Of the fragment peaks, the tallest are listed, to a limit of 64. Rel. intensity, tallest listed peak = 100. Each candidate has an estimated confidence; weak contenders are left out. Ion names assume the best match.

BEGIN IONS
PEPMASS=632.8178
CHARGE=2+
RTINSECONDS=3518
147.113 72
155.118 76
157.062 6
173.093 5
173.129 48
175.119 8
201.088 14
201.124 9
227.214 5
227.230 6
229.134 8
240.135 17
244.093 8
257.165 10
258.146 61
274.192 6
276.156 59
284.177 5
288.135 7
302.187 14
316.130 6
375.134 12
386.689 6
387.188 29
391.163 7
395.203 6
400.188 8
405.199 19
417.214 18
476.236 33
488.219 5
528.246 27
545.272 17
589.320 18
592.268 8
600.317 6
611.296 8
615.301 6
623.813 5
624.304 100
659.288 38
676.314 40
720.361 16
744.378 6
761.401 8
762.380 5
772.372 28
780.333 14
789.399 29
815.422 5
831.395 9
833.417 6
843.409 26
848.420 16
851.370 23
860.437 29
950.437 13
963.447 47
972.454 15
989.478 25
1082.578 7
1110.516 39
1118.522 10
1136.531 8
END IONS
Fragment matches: y1 147.113, b1 155.118, int. AE-28 173.093, int. AE 201.088, int. DQ 244.093, y2-18 258.146, a2 274.192, y2 276.156, b2-18 284.177, b2 302.187, int. DQM 375.134, b6-17^2+ 386.689, y3-18 387.188, int. FDQ 391.163, b6^2+ 395.203, b3-17 400.188, y3 405.199, b3 417.214, y4 476.236, int. DQML 488.219, b4-17 528.246, b4 545.272, y5 589.320, precursor-18^2+ 623.813, precursor-17^2+ 624.304, b5-17 659.288, b5 676.314, y6 720.361, a6 761.401, b6-17 772.372, b6 789.399, y7-17 831.395, b7-17 843.409, y7 848.420, b7 860.437, y8 963.447, b8-17 972.454, b8 989.478, y9 1110.516, b9 1118.522
Rank 1: [+26.0157]-KFDQMLAEEK
Confidence: 0.90
Calculated monoisotopic mass: 1263.6169 Da
Backbone bonds with an ion: 9 of 9
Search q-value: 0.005
Stretches of unproven order: none

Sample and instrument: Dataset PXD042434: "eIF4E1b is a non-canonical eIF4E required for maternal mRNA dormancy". Taxonomy: Danio rerio. The proteins had been digested by trypsin. Tandem mass spectra were obtained by HCD.